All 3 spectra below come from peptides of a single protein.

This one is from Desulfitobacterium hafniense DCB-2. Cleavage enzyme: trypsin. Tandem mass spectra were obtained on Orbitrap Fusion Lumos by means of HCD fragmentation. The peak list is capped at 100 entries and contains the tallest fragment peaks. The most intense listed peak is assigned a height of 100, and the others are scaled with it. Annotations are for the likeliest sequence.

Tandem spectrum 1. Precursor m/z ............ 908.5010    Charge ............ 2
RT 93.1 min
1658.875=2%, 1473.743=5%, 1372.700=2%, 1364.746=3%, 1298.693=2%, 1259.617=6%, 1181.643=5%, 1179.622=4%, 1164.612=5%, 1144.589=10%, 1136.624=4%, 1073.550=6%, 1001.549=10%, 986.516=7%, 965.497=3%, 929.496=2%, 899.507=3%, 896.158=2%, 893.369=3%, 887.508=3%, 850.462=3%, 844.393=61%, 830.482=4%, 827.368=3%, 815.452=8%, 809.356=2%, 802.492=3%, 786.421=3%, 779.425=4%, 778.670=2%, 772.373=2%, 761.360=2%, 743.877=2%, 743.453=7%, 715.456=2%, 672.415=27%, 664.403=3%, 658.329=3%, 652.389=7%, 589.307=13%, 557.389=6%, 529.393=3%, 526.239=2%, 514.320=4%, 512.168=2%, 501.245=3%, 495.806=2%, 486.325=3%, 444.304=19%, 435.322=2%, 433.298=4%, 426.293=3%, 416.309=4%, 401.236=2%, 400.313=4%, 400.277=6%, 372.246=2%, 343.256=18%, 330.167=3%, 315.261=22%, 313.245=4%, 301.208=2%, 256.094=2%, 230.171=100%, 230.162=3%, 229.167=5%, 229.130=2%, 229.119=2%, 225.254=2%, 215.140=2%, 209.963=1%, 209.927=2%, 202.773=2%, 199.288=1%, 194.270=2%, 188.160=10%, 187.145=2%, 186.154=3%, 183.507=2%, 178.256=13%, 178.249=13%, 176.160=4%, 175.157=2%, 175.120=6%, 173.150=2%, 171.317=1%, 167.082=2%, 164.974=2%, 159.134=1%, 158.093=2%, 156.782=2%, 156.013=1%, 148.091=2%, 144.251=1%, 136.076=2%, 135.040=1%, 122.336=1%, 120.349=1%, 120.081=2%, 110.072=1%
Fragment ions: 230.17: tag ion, 672.42: b4, 315.26: a1, 444.30: b2, 343.26: b1, 1144.59: y8, 1001.55: b8, 815.45: y4, 652.39: y3, 743.45: b5, 986.52: y6, 1073.55: y7, 557.39: b3, 1259.62: y9, 1164.61: b9, 1473.74: y11, 830.48: b6, 416.31: a2, 1136.62: a9, 426.29: b2-H2O, 529.39: a3, 802.49: a6, 887.51: b7, 330.17: int. TID, 136.08: Y immonium, 929.50: y5, 715.46: a5, 1372.70: y10, 120.08: F immonium
Candidates:
* (+229.16)-ITIDASGNYK(+229.16)FE (99%)

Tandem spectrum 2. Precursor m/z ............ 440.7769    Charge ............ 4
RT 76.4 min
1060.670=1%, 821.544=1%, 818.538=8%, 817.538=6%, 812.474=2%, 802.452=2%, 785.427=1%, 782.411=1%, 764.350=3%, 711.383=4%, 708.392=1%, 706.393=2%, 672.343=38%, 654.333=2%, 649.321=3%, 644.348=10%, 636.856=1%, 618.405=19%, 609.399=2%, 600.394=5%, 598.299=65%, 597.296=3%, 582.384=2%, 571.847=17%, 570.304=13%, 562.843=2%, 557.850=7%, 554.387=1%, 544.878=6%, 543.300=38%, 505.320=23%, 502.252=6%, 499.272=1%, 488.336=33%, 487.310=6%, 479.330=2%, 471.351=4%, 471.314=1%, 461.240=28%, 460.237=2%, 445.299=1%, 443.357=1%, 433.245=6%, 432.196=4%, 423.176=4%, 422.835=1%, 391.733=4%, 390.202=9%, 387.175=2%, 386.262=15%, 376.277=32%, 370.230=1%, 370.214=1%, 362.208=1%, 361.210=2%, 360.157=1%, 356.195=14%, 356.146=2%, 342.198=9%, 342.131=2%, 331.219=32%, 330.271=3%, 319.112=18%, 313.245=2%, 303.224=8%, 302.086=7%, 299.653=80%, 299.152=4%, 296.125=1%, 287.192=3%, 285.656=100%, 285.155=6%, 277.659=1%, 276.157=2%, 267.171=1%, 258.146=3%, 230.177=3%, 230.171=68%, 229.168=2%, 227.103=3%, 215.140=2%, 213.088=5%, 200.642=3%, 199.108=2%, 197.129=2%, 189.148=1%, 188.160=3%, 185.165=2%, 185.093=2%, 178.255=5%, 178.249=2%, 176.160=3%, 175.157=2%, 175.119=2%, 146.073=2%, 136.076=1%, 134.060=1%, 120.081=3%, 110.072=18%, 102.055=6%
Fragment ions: 230.17: tag ion, 672.34: b4, 543.30: b3, 488.34: y4++, 376.28: y1, 331.22: b1, 505.32: y2, 618.41: y3, 571.85: b6++, 644.35: a4, 303.22: a1, 544.88: y5++, 487.31: y2-H2O, 102.06: E immonium, 600.39: y3-H2O, 654.33: b4-H2O, 479.33: y4-H2O++, 342.13: int. PDE, 562.84: b6-H2O++, 812.47: int. PDEIK(+229.16), 609.40: y6++, 785.43: b5
Candidates:
* (+229.16)-TPDEIK(+229.16)LEK(+229.16) (99%)

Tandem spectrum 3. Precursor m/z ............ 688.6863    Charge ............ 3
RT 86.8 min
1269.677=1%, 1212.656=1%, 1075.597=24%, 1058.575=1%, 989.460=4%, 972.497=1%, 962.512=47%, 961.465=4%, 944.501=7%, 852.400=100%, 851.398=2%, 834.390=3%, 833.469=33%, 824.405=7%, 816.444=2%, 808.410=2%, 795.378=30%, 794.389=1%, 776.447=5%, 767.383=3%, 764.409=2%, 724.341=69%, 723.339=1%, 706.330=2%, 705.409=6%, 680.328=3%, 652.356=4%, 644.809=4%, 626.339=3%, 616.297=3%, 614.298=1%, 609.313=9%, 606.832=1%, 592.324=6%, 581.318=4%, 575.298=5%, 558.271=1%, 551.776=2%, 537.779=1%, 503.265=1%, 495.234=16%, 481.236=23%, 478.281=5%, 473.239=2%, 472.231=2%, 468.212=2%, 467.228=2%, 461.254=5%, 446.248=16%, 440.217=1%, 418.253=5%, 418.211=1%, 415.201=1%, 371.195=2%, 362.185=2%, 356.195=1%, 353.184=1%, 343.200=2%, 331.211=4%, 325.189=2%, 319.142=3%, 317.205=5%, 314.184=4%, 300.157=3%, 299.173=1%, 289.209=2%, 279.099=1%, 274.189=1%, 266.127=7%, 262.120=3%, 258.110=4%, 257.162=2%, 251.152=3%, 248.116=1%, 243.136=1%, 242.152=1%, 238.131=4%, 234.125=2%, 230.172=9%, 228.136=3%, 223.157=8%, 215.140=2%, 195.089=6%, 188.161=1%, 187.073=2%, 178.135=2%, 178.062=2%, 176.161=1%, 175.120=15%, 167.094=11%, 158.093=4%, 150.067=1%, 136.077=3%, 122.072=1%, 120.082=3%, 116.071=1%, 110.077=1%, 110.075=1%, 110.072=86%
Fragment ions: 852.40: b6, 110.07: H immonium, 724.34: b4, 962.51: y9, 833.47: y8, 795.38: b5, 1075.60: y10, 446.25: b2, 495.23: b7++, 175.12: y1, 167.09: int. GH-CO, 609.31: b3, 230.17: tag ion, 223.16: int. HI-CO, 824.41: a6, 266.13: int. AGH, 944.50: y9-H2O, 195.09: int. GH, 705.41: y6, 592.32: y5, 317.21: b1, 575.30: y5-NH3, 461.25: y4-NH3, 418.25: a2, 776.45: y7, 478.28: y4, 331.21: y3, 314.18: y3-NH3, 158.09: y1-NH3, 989.46: b7, 961.47: a7, 258.11: int. EGA, 581.32: a3, 644.81: b10++, 228.14: int. LN, 767.38: a5, 262.12: int. NF, 319.14: int. NFG, 616.30: b9++, 251.15: int. HI, 626.34: y12-H2O++, 834.39: b6-H2O, 136.08: Y immonium, 120.08: F immonium, 680.33: b11++, 300.16: int. IEG, 371.20: int. IEGA, 257.16: y2-NH3, 234.13: int. NF-CO, 551.78: b8++, 215.14: int. IE-CO, 706.33: b4-H2O, 289.21: a1, 816.44: y8-NH3, 187.07: int. DA, 243.14: int. IE, 242.15: int. GAL, 299.17: int. ALN, 1058.58: y10-NH3, 274.19: y2, 1269.68: y12, 356.20: int. GALN, 279.10: int. YD, 418.21: int. NFGV, 1212.66: y11, 606.83: y11++
Candidates:
* (+229.16)-SEYDAGHIEGALNFGVR (99%)

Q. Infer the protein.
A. Rhodanese domain protein (Dhaf_1513, B8FP40).

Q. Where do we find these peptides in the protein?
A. TPDEIKLEK (93-101), SEYDAGHIEGALNFGVR (214-230), ITIDASGNYKFE (287-298).

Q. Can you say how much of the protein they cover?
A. 13% of the protein: 38 of 298 residues.